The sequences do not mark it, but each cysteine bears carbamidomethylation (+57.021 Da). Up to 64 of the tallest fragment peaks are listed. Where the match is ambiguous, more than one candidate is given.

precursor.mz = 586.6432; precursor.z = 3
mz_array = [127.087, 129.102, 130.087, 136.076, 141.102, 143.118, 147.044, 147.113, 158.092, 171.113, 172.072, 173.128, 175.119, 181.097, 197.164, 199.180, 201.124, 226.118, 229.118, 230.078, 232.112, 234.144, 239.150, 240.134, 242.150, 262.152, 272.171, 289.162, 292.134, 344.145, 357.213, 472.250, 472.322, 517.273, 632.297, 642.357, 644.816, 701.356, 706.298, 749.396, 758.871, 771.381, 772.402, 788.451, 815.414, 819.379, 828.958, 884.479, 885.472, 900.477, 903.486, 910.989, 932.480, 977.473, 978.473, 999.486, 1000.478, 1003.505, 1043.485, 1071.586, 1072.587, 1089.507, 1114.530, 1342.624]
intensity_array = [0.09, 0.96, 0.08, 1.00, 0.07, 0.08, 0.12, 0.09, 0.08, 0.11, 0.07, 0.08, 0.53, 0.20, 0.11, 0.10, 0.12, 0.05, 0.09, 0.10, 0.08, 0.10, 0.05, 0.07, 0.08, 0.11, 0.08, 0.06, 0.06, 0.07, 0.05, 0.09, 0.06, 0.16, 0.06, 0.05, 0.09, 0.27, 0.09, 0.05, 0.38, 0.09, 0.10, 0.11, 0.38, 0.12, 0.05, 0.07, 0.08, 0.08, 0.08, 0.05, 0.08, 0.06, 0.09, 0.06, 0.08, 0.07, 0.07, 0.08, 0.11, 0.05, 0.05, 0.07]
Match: KLDIDLSNARDNLDR
Reliability: secure, 99%
Alternative assignments: n/a
PTMs: none
Monoisotopic mass: 1756.9068 Da
Bond coverage: 7 of 14
Source protein: MICOS complex subunit MIC60 (DPMN_163049, A0A9D4EQH3)
Protein's organism: Dreissena polymorpha
Neutral mass: 1756.908 Da
Order not shown by the fragments: D5-R10, N12-D14
Annotation: 158.09 = y1-17, 175.12 = y1, 344.15 = internal DID, 357.21 = b3, 517.27 = y4, 632.30 = y5, 644.82 = y11(2+), 701.36 = y12(2+), 758.87 = y13(2+), 771.38 = y6-17, 815.41 = y14(2+), 1043.49 = y9-17

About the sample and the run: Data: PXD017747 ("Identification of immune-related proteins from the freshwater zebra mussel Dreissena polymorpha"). The specimen is from Dreissena polymorpha. Proteolysis: trypsin. The peptides were measured on Q Exactive HF.